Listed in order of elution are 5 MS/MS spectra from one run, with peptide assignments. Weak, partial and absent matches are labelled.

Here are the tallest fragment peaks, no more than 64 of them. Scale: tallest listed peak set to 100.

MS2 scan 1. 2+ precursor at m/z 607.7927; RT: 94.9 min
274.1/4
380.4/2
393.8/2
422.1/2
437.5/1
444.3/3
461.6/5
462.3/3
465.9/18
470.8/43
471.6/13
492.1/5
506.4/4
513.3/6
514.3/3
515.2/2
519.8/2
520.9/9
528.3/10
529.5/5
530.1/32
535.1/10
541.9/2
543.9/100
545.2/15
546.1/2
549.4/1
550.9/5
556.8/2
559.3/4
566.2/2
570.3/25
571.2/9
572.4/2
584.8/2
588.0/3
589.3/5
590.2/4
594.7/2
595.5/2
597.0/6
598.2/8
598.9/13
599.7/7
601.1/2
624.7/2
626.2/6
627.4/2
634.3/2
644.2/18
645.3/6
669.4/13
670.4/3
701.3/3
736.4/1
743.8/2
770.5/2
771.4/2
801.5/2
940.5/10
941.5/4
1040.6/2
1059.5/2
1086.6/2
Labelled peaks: none made
What it could be: no reliable match

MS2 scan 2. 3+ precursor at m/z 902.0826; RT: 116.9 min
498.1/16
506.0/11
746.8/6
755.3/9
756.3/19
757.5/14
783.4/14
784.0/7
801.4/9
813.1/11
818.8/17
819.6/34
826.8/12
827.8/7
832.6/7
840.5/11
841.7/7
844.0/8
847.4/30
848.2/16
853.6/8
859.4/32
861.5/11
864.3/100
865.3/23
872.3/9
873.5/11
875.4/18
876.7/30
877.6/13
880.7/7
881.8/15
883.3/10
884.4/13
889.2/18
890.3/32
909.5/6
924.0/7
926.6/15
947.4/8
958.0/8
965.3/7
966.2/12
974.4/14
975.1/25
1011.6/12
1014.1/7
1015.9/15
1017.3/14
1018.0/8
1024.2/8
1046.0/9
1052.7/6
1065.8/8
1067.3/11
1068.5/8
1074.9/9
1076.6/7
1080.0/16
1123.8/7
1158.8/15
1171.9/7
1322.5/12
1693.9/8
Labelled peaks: none made
What it could be: unassigned

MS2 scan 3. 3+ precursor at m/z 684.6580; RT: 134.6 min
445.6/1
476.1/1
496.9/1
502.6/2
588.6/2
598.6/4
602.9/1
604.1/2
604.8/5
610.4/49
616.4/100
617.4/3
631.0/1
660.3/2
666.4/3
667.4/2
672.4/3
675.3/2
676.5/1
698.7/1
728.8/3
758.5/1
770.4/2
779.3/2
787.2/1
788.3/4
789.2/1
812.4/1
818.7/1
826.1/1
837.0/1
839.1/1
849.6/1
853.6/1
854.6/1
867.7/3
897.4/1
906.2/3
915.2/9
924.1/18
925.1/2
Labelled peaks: none made
What it could be: not identified

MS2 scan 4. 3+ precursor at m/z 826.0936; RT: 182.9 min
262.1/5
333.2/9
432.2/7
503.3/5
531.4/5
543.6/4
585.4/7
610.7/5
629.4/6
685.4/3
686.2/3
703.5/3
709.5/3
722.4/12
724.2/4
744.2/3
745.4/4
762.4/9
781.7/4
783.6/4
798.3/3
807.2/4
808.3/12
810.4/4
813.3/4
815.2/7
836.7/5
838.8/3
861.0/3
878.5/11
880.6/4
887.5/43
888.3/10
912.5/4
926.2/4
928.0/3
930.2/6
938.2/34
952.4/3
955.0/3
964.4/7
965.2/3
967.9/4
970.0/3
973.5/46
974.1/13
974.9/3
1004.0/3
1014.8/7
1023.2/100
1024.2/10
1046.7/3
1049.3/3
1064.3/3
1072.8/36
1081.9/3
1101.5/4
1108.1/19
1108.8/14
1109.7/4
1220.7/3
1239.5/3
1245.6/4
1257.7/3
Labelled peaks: y6 (722.4), y11 (1257.7), y11^2+ (629.4), y14^2+ +FSK (810.4), y16^2+ +PG (887.5), y17^2+ +T (938.2), y18^2+ +A (973.5), y19^2+ +V (1023.2), y20^2+ +V (1072.8), y21^2+ +A (1108.1), b2 +NF (262.1), b3 +A (333.2), b4 +V (432.2), b5 +V (531.4), b7 +AT (703.5)
What it could be:
  NFAVVATPGFSKPDPLLPADYEK: 0.99
Chemical formula: C116H174N26O34 | Calculated monoisotopic mass: 2475.2686 Da | Mass error: -3.9 ppm | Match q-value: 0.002

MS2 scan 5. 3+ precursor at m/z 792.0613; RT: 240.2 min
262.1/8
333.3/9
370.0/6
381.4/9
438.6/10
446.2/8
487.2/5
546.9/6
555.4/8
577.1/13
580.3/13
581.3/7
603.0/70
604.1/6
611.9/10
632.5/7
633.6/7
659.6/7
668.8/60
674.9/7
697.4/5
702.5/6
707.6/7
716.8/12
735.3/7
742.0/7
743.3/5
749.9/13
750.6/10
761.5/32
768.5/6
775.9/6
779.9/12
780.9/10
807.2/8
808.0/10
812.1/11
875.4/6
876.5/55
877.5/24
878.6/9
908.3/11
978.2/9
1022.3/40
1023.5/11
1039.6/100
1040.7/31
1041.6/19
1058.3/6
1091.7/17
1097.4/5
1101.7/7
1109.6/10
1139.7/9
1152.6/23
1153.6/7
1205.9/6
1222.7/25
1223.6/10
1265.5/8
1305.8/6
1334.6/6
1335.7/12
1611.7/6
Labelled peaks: y2 +SR (262.1), y3 +A (333.3), y4 +I (446.2), y7 +PM[+15.9949]A (761.5), y7^2+ (381.4), y8 +D (876.5), y9 +Y (1039.6), y10 +I (1152.6), y10^2+ (577.1), y11^2+ +L (633.6), y13^2+ +FS (750.6), b7 (875.4), b9 +FS (1109.6), b9^2+ (555.4), b10 +L (1222.7), b10^2+ (611.9), b11 +I (1335.7), b11^2+ (668.8), b12^2+ +Y (749.9), b5-17 (580.3), b10-18^2+ (603.0), b11-18^2+ (659.6), b19-18^2+ or b9-18 (1091.7), y8 isotope (877.5), y9 isotope (1040.7), y10 isotope (1153.6), b10 isotope (1223.6)
What it could be:
  QQNLLYDFSLIYDPM[+15.9949]AIASR: 0.98
Chemical formula: C107H164N26O33S | Calculated monoisotopic mass: 2373.1675 Da | Mass error: -2.3 ppm | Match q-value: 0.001

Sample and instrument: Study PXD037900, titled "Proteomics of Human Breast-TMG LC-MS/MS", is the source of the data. Triton X-100 decellularization, freeze-drying; urea/ProteaseMAX solubilization, DTT/chloroacetamide, trypsin/LysC digestion, C18 SPE cleanup; nanoLC (PepMap C18) on LTQ-Orbitrap Elite, data-dependent MS/MS. Digestion enzyme: trypsin. Frag. method: CID. Low-resolution MS/MS; allow 0.5 m/z on fragment masses.